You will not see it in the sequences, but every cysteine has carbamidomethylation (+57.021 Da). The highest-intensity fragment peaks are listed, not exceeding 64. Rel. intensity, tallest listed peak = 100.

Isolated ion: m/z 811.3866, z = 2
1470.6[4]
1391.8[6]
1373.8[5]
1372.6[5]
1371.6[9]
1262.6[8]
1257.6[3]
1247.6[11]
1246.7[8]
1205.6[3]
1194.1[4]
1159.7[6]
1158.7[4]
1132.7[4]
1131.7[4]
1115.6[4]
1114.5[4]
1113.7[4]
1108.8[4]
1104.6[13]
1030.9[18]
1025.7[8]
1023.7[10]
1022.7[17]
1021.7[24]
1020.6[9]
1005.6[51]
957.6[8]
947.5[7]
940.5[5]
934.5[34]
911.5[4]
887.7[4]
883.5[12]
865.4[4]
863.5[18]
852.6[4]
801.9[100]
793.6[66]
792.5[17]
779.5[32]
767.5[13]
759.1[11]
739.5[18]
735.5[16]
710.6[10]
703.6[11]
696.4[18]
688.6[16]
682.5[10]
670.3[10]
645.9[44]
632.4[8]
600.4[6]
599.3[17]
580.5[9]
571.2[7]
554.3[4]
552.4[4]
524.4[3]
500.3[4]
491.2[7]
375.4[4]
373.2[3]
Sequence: VMEGTVAAQDEFYR(+6)
Confidence: 0.99
Modified residues: a heavy SILAC label on R14
Theoretical neutral mass: 1620.7549 Da
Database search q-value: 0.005
Organism: Homo sapiens
Measured neutral mass: 1620.759 Da
Residues whose order the peaks leave open: V1-M2, D10-E11, F12-R14
Fragment ions: y3 491.2 | y5 735.5 | y6 863.5 | y7 934.5 | y8 1005.6 | y9 1104.6 | y10 1205.6 | y11 1262.6 | y12 1391.8 | y12++ 696.4 | b11 1131.7 | b5-H2O 500.3 | b6-H2O 599.3 | b7-H2O 670.3 | b11-H2O 1113.7 | b11-NH3 1114.5 | p-H2O++ 801.9 | b6-H2O M+1 600.4

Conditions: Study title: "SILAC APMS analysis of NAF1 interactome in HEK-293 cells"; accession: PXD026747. The sample originates from Homo sapiens. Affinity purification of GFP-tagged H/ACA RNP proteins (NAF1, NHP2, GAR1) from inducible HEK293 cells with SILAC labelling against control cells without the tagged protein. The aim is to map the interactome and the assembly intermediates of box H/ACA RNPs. Sample conditions: strain: Flp-In T-REx 293; material: cells; time: 3 h induction. Proteolysis: trypsin. Note that the instrument was LTQ Orbitrap Elite. Fragments were measured at unit resolution, so match them within 0.5 m/z.